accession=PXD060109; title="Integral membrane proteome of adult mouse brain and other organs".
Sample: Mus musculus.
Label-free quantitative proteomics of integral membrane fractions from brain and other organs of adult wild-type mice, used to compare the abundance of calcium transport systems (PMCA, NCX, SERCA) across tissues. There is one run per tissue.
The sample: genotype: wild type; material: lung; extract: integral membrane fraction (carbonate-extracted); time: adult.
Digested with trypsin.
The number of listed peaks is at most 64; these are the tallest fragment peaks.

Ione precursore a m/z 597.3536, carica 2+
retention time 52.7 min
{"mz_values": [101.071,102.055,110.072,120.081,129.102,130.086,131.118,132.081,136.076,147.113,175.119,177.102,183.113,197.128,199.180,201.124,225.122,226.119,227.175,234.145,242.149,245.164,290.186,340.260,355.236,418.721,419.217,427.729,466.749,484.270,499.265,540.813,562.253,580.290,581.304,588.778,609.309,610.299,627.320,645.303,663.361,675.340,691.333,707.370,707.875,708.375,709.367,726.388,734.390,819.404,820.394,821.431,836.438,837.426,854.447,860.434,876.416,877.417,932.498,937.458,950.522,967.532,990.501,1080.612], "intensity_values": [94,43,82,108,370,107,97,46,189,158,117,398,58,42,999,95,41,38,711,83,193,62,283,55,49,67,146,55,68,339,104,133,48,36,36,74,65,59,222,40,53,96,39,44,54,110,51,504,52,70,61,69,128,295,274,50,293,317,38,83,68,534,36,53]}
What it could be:
  LLQEHNKALK, 70%
Neutral mass: 1192.693 Da
Matched peaks:
| m/z | ion |
|---|---|
| 101.071 | imm. Q |
| 102.055 | imm. E |
| 110.072 | imm. H |
| 129.102 | y1-H2O+ |
| 130.086 | y1-NH3+ |
| 147.113 | y1+ |
| 199.180 | a2+ |
| 227.175 | b2+ |
| 355.236 | b3+ |
| 484.270 | b4+ |
| 540.813 | y9++ |
| 950.522 | y8-NH3+ |
| 967.532 | y8+ |
| 1080.612 | y9+ |